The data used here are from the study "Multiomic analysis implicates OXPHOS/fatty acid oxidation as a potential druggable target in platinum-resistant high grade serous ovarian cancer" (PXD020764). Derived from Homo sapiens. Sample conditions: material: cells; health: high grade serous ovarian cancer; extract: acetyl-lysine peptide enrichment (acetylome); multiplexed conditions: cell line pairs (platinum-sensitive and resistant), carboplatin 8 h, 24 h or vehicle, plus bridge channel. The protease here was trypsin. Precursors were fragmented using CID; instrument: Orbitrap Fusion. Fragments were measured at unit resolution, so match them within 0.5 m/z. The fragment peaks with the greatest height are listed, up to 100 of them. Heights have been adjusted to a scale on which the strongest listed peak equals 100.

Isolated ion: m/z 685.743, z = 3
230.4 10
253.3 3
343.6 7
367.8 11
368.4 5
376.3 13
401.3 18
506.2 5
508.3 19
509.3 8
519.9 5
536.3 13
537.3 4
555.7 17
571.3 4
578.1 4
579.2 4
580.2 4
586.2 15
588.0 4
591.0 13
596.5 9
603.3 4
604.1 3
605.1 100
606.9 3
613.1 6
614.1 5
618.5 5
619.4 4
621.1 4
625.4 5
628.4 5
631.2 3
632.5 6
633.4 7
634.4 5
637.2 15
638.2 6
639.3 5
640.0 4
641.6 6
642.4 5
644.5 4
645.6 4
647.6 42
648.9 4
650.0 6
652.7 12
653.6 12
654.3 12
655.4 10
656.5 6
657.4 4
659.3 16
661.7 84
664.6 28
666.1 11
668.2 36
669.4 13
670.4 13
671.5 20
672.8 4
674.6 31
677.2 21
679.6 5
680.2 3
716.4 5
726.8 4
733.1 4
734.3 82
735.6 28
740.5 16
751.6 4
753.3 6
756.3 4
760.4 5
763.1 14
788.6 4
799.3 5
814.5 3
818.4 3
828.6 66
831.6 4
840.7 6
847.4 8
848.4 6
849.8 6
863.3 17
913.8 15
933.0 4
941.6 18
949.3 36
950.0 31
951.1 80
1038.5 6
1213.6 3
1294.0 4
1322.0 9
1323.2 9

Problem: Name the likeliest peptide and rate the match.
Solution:
  [TMT6plex]-TQARPVGVK[Acetyl]IPTC[Carbamidomethyl]K[TMT6plex]: almost certain, 99%

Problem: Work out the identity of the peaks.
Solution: 376.3 = y1 | 536.3 = y2 | 734.3 = y4 | 367.8 = y4^2 | 847.4 = y5 | 863.3 = y13^2 | 230.4 = b2^2 | 1038.5 = b8 | 519.9 = b8^2 | 605.1 = b9^2 | 1322.0 = b10 | 661.7 = b10^2 | 716.4 = y4-18 | 652.7 = b10-18^2 | 637.2 = y3 or y9^2 | 537.3 = y2 iso1 | 1323.2 = b10 iso1

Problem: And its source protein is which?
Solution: Activator of 90 kDa heat shock protein ATPase homolog 1 (AHSA1, O95433), residues 195 to 208.

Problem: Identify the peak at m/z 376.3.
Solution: The peak at m/z 376.3 is assigned to y1, which represents the last residue (K), charge 1+.

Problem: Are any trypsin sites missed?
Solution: It has none.